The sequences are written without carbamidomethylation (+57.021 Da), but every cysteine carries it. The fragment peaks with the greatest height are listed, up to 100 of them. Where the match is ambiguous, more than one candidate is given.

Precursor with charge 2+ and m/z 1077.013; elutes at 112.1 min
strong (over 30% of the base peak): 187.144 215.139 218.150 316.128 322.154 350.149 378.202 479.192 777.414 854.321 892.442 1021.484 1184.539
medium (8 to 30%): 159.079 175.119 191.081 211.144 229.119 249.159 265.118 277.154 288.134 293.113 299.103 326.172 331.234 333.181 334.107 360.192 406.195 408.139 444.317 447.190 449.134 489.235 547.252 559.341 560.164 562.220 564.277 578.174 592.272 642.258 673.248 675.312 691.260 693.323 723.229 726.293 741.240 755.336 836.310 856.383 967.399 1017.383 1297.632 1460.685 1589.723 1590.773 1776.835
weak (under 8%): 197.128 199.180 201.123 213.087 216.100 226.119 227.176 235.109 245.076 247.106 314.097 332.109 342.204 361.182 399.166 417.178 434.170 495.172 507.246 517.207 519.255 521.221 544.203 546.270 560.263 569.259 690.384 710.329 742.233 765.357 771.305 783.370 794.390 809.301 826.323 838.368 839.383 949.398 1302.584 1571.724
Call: TLYWEYIYEDSMDLIAK [confident]
Modifications: none
Matched intensity: 69%
Cleavages seen: 14 of 16
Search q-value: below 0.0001
Precursor neutral mass: 2152.011 Da
Labelled peaks: 1184.539 = y10+; 215.139 = b2+; 187.144 = a2+; 479.192 = internal-YWE; 350.149 = internal-YW; 378.202 = b3+; 316.128 = internal-WE; 322.154 = internal-YW-CO; 777.414 = y7+; 218.150 = y2+; 1021.484 = y9+; 892.442 = y8+; 1297.632 = y11+; 293.113 = internal-EY; 444.317 = y4+; 1460.685 = y12+; 449.134 = internal-DSMD; 693.323 = b5+; 564.277 = b4+; 277.154 = internal-LY; 559.341 = y5+; 408.139 = internal-YED; 334.107 = internal-DSM; 249.159 = internal-LY-CO; 675.312 = b5-H2O+; 331.234 = y3+; 856.383 = b6+; 265.118 = internal-EY-CO; 1589.723 = y13+; 406.195 = internal-EYI; 642.258 = internal-YWEY; 360.192 = b3-H2O+; 229.119 = internal-DL; 447.190 = internal-SMDL; 288.134 = internal-WE-CO; 592.272 = internal-LYWE; 314.097 = internal-EDS-H2O; 838.368 = b6-H2O+; 227.176 = internal-LI; 521.221 = internal-IYED; 201.123 = y2-NH3+; 199.180 = internal-LI-CO; 690.384 = y6+; 1571.724 = y13-H2O+; 546.270 = b4-H2O+; 332.109 = internal-EDS; 495.172 = internal-YEDS; 197.128 = b2-H2O+; 342.204 = internal-DLI; 569.259 = internal-EYIY; 245.076 = internal-ED

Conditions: Recorded for this sample: organism: Cuerna striata; material: spermatostyles (pooled from several males); extract: SDS-PAGE gel slice, in-gel tryptic digest; fraction: gel slice 3. Peptides were generated by digestion with trypsin. The mass spectrometer used for acquisition was Orbitrap Fusion Lumos.